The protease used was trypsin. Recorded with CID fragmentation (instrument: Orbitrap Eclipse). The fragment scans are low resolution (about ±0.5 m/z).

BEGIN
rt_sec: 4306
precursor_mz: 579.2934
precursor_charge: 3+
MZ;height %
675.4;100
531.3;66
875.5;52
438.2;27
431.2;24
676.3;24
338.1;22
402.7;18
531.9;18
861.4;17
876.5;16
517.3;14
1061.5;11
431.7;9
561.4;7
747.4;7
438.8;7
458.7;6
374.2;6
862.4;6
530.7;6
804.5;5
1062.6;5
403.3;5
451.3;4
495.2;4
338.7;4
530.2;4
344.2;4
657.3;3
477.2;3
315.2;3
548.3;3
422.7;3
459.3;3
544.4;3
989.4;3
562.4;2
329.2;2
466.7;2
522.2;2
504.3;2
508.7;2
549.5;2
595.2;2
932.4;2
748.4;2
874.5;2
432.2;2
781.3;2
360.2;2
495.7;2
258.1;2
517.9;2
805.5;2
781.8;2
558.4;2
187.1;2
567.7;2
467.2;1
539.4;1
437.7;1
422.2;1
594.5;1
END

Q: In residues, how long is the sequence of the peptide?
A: A total of 13 residues.

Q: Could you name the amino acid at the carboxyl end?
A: Arginine, symbol R.

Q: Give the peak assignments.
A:
mz,ion
477.2,y4
675.4,y6 +PT
338.1,y6++
861.4,y7 +W
431.2,y7++
932.4,y8 +A
466.7,y8++
989.4,y9 +G
495.2,y9++
504.3,b2 +[+304.2071]-AQ
561.4,b3 +G
747.4,b4 +W
804.5,b5 +G
402.7,b5++
875.5,b6 +A
438.2,b6++
1061.5,b7 +W
531.3,b7++
459.3,y4-H2O
657.3,y6-H2O
329.2,y6-H2O++
544.4,b3-NH3
562.4,b3 isotope
676.3,y6 isotope
748.4,b4 isotope
805.5,b5 isotope
862.4,y7 isotope
876.5,b6 isotope
1062.6,b7 isotope

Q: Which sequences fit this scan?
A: [+304.2071]-AQGWGAWPTC[+57.0215]AAR (near certain, 99%)

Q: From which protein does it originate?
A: Peptidoglycan-binding protein (KY5_1652c, A0A291Q4H4), residues 101 to 113.